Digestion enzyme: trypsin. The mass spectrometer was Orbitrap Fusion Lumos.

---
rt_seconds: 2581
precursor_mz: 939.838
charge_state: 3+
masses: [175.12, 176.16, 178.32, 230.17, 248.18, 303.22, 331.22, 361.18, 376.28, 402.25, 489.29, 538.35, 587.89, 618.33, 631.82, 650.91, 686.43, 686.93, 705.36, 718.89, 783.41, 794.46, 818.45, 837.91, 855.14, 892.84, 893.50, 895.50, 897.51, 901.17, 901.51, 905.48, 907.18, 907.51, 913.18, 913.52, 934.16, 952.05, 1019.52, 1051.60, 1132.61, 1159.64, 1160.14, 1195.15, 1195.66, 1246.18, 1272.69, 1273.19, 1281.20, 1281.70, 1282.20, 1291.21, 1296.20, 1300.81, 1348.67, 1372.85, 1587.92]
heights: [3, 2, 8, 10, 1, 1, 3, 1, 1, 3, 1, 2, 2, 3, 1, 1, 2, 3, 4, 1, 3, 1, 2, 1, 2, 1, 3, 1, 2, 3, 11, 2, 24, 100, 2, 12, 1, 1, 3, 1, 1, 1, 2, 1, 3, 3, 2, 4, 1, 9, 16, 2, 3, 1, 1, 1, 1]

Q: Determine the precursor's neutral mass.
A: Computed: 2816.492 Da. Method: (m/z − 1.00728) × 3.

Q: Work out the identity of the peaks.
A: 175.12 = y1 | 361.18 = y3 | 538.35 = y5^2+ | 587.89 = y6^2+ | 331.22 = b1 | 402.25 = b2 | 489.29 = b3 | 618.33 = b4 | 705.36 = b5 | 818.45 = b6 | 905.48 = b7 | 1019.52 = b8 | 1132.61 = b9 | 1348.67 = b11 | 1300.81 = y8-H3PO4 | 650.91 = y8-H3PO4^2+ | 686.43 = y9-H3PO4^2+ | 1587.92 = y11-H3PO4 | 794.46 = y11-H3PO4^2+ | 1051.60 = y16-H3PO4^2+ | 1159.64 = y18-H3PO4^2+ | 1195.15 = y19-H3PO4^2+ | 303.22 = a1 | 907.18 = p-H3PO4^3+ | 934.16 = p-NH3^3+ | 230.17 = cleaved tag | 686.93 = y9-H3PO4^2+ 13C | 1160.14 = y18-H3PO4^2+ 13C | 1195.66 = y19-H3PO4^2+ 13C

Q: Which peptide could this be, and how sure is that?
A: [+229.1629]-TASESISNLSEAGS[+79.9663]VK[+229.1629]K[+229.1629]GER
Confidence: 0.99
Alternatives: none

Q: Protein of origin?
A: CAP-Gly domain-containing linker protein 1 (Clip1, Q922J3), residues 190 to 209.

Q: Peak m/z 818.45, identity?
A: The signal at m/z 818.45 corresponds to b6, namely the first 6 residues (TASESI), charge 1+.

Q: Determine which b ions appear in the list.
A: b1, b2, b3, b4, b5, b6, b7, b8, b9 and b11.

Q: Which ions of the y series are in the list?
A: y1, y3, y5 and y6.